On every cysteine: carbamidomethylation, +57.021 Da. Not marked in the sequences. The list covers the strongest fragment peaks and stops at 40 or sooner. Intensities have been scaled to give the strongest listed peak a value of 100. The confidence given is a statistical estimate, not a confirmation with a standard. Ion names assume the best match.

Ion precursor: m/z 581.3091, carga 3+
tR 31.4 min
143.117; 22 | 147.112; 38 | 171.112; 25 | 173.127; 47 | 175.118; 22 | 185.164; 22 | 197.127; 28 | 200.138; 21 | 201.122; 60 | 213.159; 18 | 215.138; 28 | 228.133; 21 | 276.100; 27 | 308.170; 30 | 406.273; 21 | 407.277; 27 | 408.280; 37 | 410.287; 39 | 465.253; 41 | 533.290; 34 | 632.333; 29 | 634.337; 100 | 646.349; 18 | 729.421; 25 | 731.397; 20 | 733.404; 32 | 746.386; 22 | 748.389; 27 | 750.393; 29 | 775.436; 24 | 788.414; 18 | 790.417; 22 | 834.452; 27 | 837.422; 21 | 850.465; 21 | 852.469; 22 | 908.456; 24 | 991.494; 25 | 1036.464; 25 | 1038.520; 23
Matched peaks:
m/z 634.337: y6
m/z 147.112: y1
m/z 533.290: y5
m/z 733.404: y7
m/z 308.170: b3
m/z 834.452: y8
m/z 991.494: b10-18
m/z 171.112: b2
m/z 908.456: b9
m/z 143.117: a2
m/z 837.422: b8
Peptide matches:
- IGHPFVEGATVTGTVEK	99%
Modifications: none
Calculated mass: 1740.9046 Da
Explained intensity: 33%
Cleavages seen: 8 of 16
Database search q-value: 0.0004
Observed mass: 1740.905 Da
Order not fixed by the main ion series: I1-G2, P4-G8, G13-E16

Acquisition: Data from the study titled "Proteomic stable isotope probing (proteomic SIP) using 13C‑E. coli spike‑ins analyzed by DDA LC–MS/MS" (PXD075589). Digest: trypsin. Run on Orbitrap Fusion, fragmented with HCD.